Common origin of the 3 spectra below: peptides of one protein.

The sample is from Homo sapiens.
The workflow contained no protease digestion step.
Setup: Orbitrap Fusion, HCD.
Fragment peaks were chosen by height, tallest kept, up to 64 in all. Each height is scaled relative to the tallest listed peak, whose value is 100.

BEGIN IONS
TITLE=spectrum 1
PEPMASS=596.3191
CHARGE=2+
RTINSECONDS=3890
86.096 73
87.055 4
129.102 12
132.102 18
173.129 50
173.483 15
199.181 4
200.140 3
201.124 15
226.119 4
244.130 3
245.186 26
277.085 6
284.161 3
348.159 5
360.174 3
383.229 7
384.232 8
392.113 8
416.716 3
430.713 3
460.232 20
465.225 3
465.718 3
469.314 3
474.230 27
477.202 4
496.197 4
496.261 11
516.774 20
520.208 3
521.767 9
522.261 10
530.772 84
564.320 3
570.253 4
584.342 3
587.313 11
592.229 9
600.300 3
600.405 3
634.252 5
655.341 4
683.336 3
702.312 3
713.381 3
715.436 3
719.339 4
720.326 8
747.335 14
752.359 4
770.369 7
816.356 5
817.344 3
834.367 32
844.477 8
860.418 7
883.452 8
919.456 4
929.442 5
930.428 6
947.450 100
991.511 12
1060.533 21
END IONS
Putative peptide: SLM(ox)EDKNLLL
Conf.: 0.99
Matched peaks: b8 = 947.450 | b9²⁺ = 530.772 | Imm-L/I = 86.096 | a2 = 173.129 | b7 = 834.367 | b8²⁺ = 474.230 | y2 = 245.186 | b9 = 1060.533 | y1 = 132.102 | b2 = 201.124 | y8 = 991.511 | p-H2O²⁺ = 587.313 | y8²⁺ = 496.261 | b9-NH3²⁺ = 522.261 | b5 = 592.229 | b9-H2O²⁺ = 521.767 | y7 = 844.477 | b6 = 720.326 | b8-CH4SO = 883.452 | int. M(ox)ED = 392.113 | b7-CH4SO = 770.369 | b8-NH3 = 930.428 | int. M(ox)E = 277.085 | b7-H2O = 816.356 | b3 = 348.159 | b8-H2O = 929.442 | a8 = 919.456 | Imm-N = 87.055 | b4 = 477.202 | b8-NH3²⁺ = 465.718 | b8-H2O²⁺ = 465.225 | int. M(ox)EDK = 520.208 | p-CH4SO²⁺ = 564.320 | int. KNLL = 469.314 | y6 = 715.436 | b7-NH3 = 817.344 | b6-H2O = 702.312 | y5 = 600.405 | int. DK = 244.130 | b3-CH4SO = 284.161

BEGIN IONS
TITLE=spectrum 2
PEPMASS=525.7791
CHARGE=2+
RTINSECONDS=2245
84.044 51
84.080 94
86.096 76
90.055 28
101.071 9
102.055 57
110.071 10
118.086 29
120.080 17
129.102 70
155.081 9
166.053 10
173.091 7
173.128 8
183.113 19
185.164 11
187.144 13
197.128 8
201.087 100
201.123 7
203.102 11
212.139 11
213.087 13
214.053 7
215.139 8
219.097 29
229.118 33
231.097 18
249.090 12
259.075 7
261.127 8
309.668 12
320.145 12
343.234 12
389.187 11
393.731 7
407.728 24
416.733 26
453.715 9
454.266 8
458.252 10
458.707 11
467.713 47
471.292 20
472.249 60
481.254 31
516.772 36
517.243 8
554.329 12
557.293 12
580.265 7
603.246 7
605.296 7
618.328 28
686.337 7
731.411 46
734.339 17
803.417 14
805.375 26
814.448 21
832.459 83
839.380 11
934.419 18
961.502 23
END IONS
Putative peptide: KTIQM(ox)LTEA
Conf.: 0.99
Matched peaks: y2-H2O = 201.087 | Imm-K-NH3 = 84.080 | b7 = 832.459 | Imm-L/I = 86.096 | b8-H2O²⁺ = 472.249 | Imm-E = 102.055 | Imm-E-H2O = 84.044 | b6 = 731.411 | p-H2O²⁺ = 516.772 | b8²⁺ = 481.254 | y2 = 219.097 | y1 = 90.055 | b5 = 618.328 | b7²⁺ = 416.733 | b7-H2O²⁺ = 407.728 | b8 = 961.502 | b7-H2O = 814.448 | b4 = 471.292 | int. TE = 231.097 | int. TI-CO = 187.144 | int. TE-H2O = 213.087 | y3 = 320.145 | b3 = 343.234 | b5-CH4SO = 554.329 | b5²⁺ = 309.668 | int. TE-CO = 203.102 | b2-H2O = 212.139 | int. IQM(ox) = 389.187 | Imm-Q = 101.071 | int. M(ox)L = 261.127 | int. TI = 215.139 | b4-NH3 = 454.266 | int. TI-H2O = 197.128 | y5 = 580.265

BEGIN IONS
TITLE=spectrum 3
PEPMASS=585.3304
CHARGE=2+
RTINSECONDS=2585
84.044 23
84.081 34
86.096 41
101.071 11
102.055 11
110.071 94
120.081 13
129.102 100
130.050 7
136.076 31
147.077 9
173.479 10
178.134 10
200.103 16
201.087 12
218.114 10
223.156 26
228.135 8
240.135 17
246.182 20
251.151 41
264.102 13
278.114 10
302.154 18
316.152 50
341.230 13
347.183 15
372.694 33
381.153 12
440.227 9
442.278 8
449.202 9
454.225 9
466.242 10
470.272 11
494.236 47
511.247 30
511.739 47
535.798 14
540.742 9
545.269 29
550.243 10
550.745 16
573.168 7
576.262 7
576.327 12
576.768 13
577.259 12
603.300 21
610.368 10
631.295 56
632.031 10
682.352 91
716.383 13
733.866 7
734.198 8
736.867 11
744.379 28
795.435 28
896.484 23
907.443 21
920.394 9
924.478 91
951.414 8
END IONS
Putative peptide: ALREPDLEKV
Conf.: 0.98
Matched peaks: b8 = 924.478 | b6 = 682.352 | Imm-L/I = 86.096 | Imm-K-NH3 = 84.081 | b7 = 795.435 | Imm-E-H2O = 84.044 | a8 = 896.484 | y2 = 246.182 | b3 = 341.230 | p-H2O²⁺ = 576.327 | Imm-E = 102.055 | b4 = 470.272 | b8-NH3²⁺ = 454.225 | a4 = 442.278
Probably co-isolated: HLNEHLYNM, charge 2, m/z 585.77; its peaks: b2 = 251.151 | y2 = 264.102 | b4 = 494.236 | b5 = 631.295 | b6 = 744.379 | b7 = 907.443 | y7 = 920.394

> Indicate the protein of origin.
Ryanodine receptor 2 (RYR2, Q92736).